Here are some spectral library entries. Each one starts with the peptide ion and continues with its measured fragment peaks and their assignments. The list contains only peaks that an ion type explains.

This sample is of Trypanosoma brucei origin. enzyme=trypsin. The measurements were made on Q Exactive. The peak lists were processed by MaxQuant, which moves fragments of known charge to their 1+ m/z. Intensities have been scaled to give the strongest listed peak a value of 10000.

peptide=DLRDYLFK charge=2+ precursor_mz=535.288
[120.081,4480] = imm. F; [129.103,4829] = y1-H2O; [130.087,2463] = y1-NH3; [136.076,10000] = imm. Y; [147.113,3862] = y1; [201.124,1177] = a2
[229.118,553] = b2; [277.155,1392] = y2-NH3; [294.182,1261] = y2; [500.247,709] = b4; [635.315,651] = a5; [663.310,1521] = b5
[776.396,2888] = b6; [895.468,882] = a7; [923.457,990] = b7; [954.542,1522] = y7; [1069.568,2593] = precursor
Reliability: 99%